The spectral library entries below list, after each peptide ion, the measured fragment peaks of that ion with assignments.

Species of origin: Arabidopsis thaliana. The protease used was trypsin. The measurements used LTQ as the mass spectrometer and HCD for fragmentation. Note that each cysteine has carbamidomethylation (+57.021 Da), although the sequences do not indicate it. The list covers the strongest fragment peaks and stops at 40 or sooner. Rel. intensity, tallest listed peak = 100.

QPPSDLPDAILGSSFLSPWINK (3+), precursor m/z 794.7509
120.081 48 F immonium
129.102 12 y1-H2O
131.070 14
133.086 100
147.101 11
147.112 11 y1
171.113 10 LG internal
177.112 25
181.097 11
209.092 23 b2-NH3
213.086 13 PD internal
226.118 9 b2
247.111 12
261.155 55 y2
282.107 10 PSD-H2O internal
284.135 21
300.119 21 PSD internal
371.171 12 SPW internal
374.238 26 y3
397.217 17
461.217 13
490.191 13
508.203 33 b5-NH3
517.760 16
574.300 9
620.302 9 b6-H2O
621.288 24 b6-NH3
638.314 14 b6
657.370 71 y5
744.402 61 y6
857.486 32 y7
903.416 22 b9-H2O
921.428 44 b9
1004.556 20 y8
1016.503 23 b10-H2O
1034.512 34 b10
1091.585 13 y9
1178.616 10 y10
1235.640 35 y11
1348.731 10 y12
Posterior probability: 0.99

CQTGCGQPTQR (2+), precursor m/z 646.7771
110.071 11
129.102 14
130.086 12
133.043 41 a1
147.113 13
175.106 11
175.121 33 y1
178.064 69
181.060 17
185.092 9
198.087 15
203.102 15
258.144 9
272.069 20 b2-NH3
272.122 8
286.139 7
287.140 8
289.096 63 b2
303.176 8 y2
390.143 22 b3
400.182 9
401.185 16
444.246 23
448.208 8
484.251 12 y4-NH3
500.252 8
501.278 100 y4
531.251 49
583.280 10
629.260 8
629.334 15 y5
637.773 20 p-H2O²⁺
686.357 38 y6
760.381 10
846.387 19 y7
847.409 25
903.408 53 y8
918.451 10
1004.456 89 y9
1092.514 23
Posterior probability: 0.99